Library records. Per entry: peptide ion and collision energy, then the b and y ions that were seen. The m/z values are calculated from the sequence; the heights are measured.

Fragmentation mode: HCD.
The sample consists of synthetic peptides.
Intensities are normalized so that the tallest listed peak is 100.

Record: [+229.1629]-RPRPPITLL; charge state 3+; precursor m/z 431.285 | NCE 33
132.102	32	y1
193.639	4	b1++
245.186	11	y2
320.216	3	b3++
368.743	1	b4++
386.271	4	b1
417.269	4	b5++
459.318	2	y4
473.811	20	b6++
524.335	100	b7++
580.877	25	b8++
639.425	1	b3

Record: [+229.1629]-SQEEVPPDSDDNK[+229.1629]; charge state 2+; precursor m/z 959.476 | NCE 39
317.202	10	b1
376.276	11	y1
445.261	11	b2
490.319	39	y2
510.246	3	y7++
558.772	10	y8++
574.303	24	b3
605.346	16	y3
703.346	100	b4
720.373	3	y4
802.414	53	b5
807.405	20	y5
899.467	3	b6
922.432	6	y6
1019.484	12	y7
1111.547	4	b8
1116.537	49	y8
1215.605	3	y9
1344.648	1	y10
1428.633	1	b11

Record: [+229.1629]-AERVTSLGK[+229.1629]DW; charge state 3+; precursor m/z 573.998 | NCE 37
205.097	7	y1
293.679	34	b3++
301.207	17	b1
320.124	10	y2
393.737	7	b5++
424.247	3	y5++
430.250	24	b2
437.253	10	b6++
493.795	7	b7++
522.306	7	b8++
586.351	14	b3
645.872	17	y9++
677.382	17	y3
710.393	7	y10++
734.403	100	y4
758.448	3	b10++
786.467	7	b5
847.488	34	y5
873.499	3	b6
934.520	34	y6
986.583	7	b7
1035.567	21	y7
1043.605	10	b8
1134.636	10	y8

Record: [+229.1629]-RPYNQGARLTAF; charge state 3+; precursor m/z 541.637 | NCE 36
166.086	100	y1
193.639	8	b1++
237.123	25	y2
323.697	4	b3++
380.719	12	b4++
386.271	12	b1
444.748	20	b5++
451.255	10	y4
473.259	24	b6++
508.777	33	b7++
586.828	6	b8++
607.356	8	y5
619.320	8	y11++
646.387	12	b3
678.393	14	y6
693.894	12	b10++
729.412	8	b11++
735.415	94	y7
760.430	8	b4
863.473	29	y8
977.516	18	y9
1016.547	4	b7
1140.580	8	y10
1237.632	24	y11

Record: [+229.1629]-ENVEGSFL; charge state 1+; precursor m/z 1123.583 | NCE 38
279.170	2	y2
359.213	57	b1
473.256	100	b2
572.324	34	b3
701.367	32	b4
758.388	20	b5
845.420	15	b6
992.489	3	b7

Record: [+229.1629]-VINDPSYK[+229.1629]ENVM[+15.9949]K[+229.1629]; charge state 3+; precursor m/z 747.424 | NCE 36
329.239	29	b1
376.276	9	y1
442.323	12	b2
523.311	2	y2
556.366	9	b3
622.380	1	y3
671.393	100	b4
688.403	8	b8++
693.397	1	y7++
736.422	2	y4
752.924	19	b9++
785.439	30	y9++
809.946	10	b10++
855.477	2	b6
859.480	6	b11++
865.465	2	y5
899.974	1	y11++
932.998	1	b12++
956.516	2	y12++
1018.541	2	b7
1864.988	1	b12

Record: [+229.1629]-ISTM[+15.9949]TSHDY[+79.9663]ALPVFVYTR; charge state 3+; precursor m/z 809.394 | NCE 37
175.119	17	y1
276.167	4	y2
343.254	16	b1
392.721	2	y6++
430.286	5	b2
439.230	10	y3
441.248	2	y7++
502.258	3	b7++
531.334	6	b3
538.298	6	y4
559.771	29	b8++
678.369	6	b4
681.286	32	b9++
716.805	26	b10++
773.347	8	b11++
779.417	5	b5
780.866	7	y12++
784.435	13	y6
866.449	9	b6
881.488	100	y7
994.572	13	y8
1065.609	12	y9
1308.639	9	y10
1423.666	10	y11

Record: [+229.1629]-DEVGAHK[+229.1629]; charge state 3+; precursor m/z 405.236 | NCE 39
257.171	77	y2++
292.690	5	y3++
321.200	7	y4++
345.197	22	b1
370.734	4	y5++
376.276	100	y1
419.716	1	b6++
474.240	63	b2
513.335	30	y2
573.308	18	b3
584.372	4	y3
630.330	62	b4
641.393	10	y4
701.367	23	b5
740.462	1	y5

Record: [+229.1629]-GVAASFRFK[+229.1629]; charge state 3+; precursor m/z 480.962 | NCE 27
262.176	10	y2++
287.192	4	b1
340.226	4	y3++
376.276	55	y1
386.260	11	b2
413.760	9	y4++
459.772	67	b7++
523.344	100	y2
528.334	53	b4
533.306	15	b8++
577.848	11	y8++
615.366	52	b5
762.435	6	b6

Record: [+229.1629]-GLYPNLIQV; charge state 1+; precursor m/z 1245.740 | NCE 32
246.145	2	y2
287.192	11	b1
359.229	1	y3
400.276	50	b2
563.339	100	b3
660.392	3	b4
683.409	11	y6
774.435	39	b5
846.472	3	y7
887.519	51	b6
1000.603	31	b7
1128.661	11	b8

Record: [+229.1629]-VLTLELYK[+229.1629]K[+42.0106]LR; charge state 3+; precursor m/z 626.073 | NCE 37
175.119	80	y1
288.203	9	y2
329.239	66	b1
408.287	4	y4++
442.323	36	b2
458.309	12	y3
489.819	12	y5++
543.370	44	b3
546.361	79	y6++
610.882	12	y7++
656.454	33	b4
667.424	14	y8++
709.955	47	b8++
717.948	48	y9++
774.490	100	y10++
785.497	83	b5
795.008	55	b9++
815.566	13	y4
851.550	42	b10++
898.581	22	b6
978.630	12	y5
1061.644	5	b7
1091.714	13	y6
1220.756	10	y7
1333.840	7	y8
1434.888	6	y9

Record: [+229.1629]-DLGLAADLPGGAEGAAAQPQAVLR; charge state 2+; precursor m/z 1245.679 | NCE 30
175.119	6	y1
288.203	3	y2
345.197	16	b1
387.271	2	y3
458.281	11	b2
515.303	11	b3
586.367	1	y5
628.387	22	b4
683.420	21	y6
699.424	24	b5
746.897	2	y16++
770.461	18	b6
811.478	6	y7
882.516	6	y8
885.488	100	b7
953.553	6	y9
998.572	66	b8
1024.590	2	y10
1081.611	16	y11
1095.625	3	b9
1152.646	3	b10
1209.668	4	b11
1210.654	7	y12
1280.705	4	b12
1281.691	5	y13
1338.712	4	y14
1395.734	8	y15
1409.747	7	b13
1466.769	1	b14
1492.787	92	y16
1537.806	4	b15
1605.871	56	y17
1608.843	4	b16
1679.880	5	b17
1720.898	15	y18
1791.935	16	y19
1807.939	12	b18
1862.972	12	y20
1976.056	2	y21

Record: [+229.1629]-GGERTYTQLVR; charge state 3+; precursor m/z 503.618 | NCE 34
175.119	100	y1
258.169	2	y4++
274.187	9	y2
287.192	2	b1
308.692	3	y5++
315.182	40	b4++
344.213	6	b2
365.706	4	b5++
387.271	10	y3
390.224	1	y6++
447.238	5	b6++
473.256	17	b3
497.761	12	b7++
515.330	16	y4
518.799	18	y8++
561.791	56	b8++
611.831	1	y10++
616.378	22	y5
618.333	52	b9++
667.867	29	b10++
779.441	9	y6
880.489	9	y7

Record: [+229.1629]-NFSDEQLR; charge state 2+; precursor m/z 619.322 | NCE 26
175.119	32	y1
288.203	2	y2
344.213	13	b1
416.262	19	y3
491.282	9	b2
545.304	99	y4
578.314	6	b3
660.331	2	y5
693.341	100	b4
747.363	7	y6
822.383	26	b5
894.432	14	y7
950.442	29	b6
1063.526	19	b7